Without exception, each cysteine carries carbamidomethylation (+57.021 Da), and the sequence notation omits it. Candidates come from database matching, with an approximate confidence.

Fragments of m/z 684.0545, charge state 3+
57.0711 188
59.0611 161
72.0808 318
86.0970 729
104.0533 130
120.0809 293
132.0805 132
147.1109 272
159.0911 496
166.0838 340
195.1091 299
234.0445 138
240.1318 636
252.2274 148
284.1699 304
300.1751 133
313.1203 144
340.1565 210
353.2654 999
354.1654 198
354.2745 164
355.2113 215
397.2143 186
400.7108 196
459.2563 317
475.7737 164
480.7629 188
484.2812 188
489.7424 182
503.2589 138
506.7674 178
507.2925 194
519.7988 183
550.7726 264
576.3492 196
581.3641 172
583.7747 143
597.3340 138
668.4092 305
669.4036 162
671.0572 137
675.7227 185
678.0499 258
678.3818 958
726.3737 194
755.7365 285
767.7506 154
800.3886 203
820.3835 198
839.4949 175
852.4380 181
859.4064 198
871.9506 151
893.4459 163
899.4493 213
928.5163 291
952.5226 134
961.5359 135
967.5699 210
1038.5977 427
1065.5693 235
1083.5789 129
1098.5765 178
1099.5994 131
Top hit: EKDGIWAVLAWLSILAHK (prob. 0.99)
Formula: C98H152N24O24 | Monoisotopic mass: 2049.1411 Da | Share of listed intensity explained: 48% | Bonds covered: 10 of 17 | Measured neutral mass: 2049.142 Da
Fragment assignments: 72.0808 (immonium V); 86.0970 (immonium L/I); 147.1109 (y1); 159.0911 (immonium W); 240.1318 (b2-18); 284.1699 (y2); 355.2113 (y3); 475.7737 (y8-17^2); 484.2812 (y8^2); 506.7674 (b9^2); 519.7988 (y9^2); 576.3492 (y10^2); 581.3641 (y5); 668.4092 (y6); 678.0499 (precursor-18^3); 678.3818 (precursor-17^3); 726.3737 (b13-18^2); 800.3886 (b7); 839.4949 (y15^2); 899.4493 (b8); 952.5226 (b17^2); 967.5699 (y8); 1038.5977 (y9); 1065.5693 (b10-18); 1083.5789 (b10)

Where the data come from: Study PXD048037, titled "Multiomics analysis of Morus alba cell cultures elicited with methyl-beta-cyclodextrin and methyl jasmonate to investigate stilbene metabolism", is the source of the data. Sample organism: Morus alba. Sample details: material: suspension culture cells; extract: total protein, phenol extraction, tryptic digest; time: 48 h. The proteins were cleaved with trypsin. How were the spectra acquired? On 6550 iFunnel Q-TOF LC/MS, using CID.